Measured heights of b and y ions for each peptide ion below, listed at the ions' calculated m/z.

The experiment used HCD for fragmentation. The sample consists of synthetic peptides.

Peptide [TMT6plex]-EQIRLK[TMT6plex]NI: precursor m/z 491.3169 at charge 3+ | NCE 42
132.10 3 y1
246.14 3 y2
359.21 34 b1
378.73 24 b4²⁺
435.27 4 b5²⁺
436.80 5 y5²⁺
487.27 100 b2
493.34 6 y6²⁺
557.37 23 y7²⁺
600.36 28 b3
603.40 44 y3
613.90 4 b6²⁺
716.49 23 y4
869.54 9 b5

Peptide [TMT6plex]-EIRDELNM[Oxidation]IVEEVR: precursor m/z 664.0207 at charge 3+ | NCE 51
175.12 100 y1
274.19 94 y2
314.70 11 b3²⁺
359.21 49 b1
372.22 30 b4²⁺
372.72 12 y6²⁺
403.23 17 y3
436.74 28 b5²⁺
472.30 22 b2
493.28 9 b6²⁺
532.27 12 y4
550.30 54 b7²⁺
623.82 3 b8²⁺
624.32 3 y10²⁺
631.34 18 y5
743.42 4 b4
744.43 11 y6
872.47 6 b5
985.55 3 b6
1099.59 9 b7

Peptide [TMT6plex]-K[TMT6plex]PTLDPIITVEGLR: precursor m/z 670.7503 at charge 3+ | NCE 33
175.12 4 y1
294.22 7 b1²⁺
345.22 6 y3
393.27 3 b3²⁺
449.81 4 b4²⁺
499.31 2 y9²⁺
507.32 100 b5²⁺
555.85 6 b6²⁺
573.34 2 y5
587.43 5 b1
612.39 10 b7²⁺
668.93 5 b8²⁺
674.38 7 y6
719.46 3 b9²⁺
787.47 7 y7
833.51 2 b11²⁺
862.02 1 b12²⁺
900.55 1 y8
997.60 33 y9
1013.64 3 b5
1112.63 2 y10
1423.82 2 y13

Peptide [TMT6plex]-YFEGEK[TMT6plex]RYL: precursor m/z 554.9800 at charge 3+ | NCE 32
132.10 6 y1
295.17 13 y2
393.23 18 b1
404.77 98 y4²⁺
451.27 4 y3
469.29 1 y5²⁺
497.80 100 y6²⁺
540.30 26 b2
606.84 17 b6²⁺
635.85 16 y8²⁺
669.34 36 b3
726.37 7 b4
855.41 21 b5

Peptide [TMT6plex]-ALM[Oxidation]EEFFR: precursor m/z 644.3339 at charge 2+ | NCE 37
175.12 100 y1
301.21 66 b1
322.19 14 y2
414.29 46 b2
469.26 56 y3
561.33 11 b3
598.30 45 y4
690.37 15 b4
727.34 12 y5
819.41 22 b5
966.48 9 b6
987.46 2 y7
1113.55 4 b7

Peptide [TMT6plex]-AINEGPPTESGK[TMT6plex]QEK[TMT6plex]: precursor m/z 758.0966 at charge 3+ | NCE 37
301.21 99 b1
376.28 44 y1
414.29 62 b2
495.82 9 y4²⁺
505.32 20 y2
524.33 20 y5²⁺
528.33 52 b3
567.85 53 y6²⁺
632.37 15 y7²⁺
633.38 24 y3
657.38 75 b4
682.89 5 y8²⁺
714.40 94 b5
731.42 28 y9²⁺
779.95 100 y10²⁺
808.46 93 y11²⁺
811.45 11 b6
820.46 17 b12²⁺
872.98 21 y12²⁺
884.49 12 b13²⁺
908.50 3 b7
930.00 47 y13²⁺
949.01 15 b14²⁺
986.54 29 y14²⁺
990.63 4 y4
1009.55 7 b8
1047.66 16 y5
1134.69 24 y6
1138.59 16 b9
1225.63 5 b10
1263.73 9 y7
1282.65 2 b11
1364.78 8 y8
1461.83 29 y9
1558.88 9 y10
1615.91 8 y11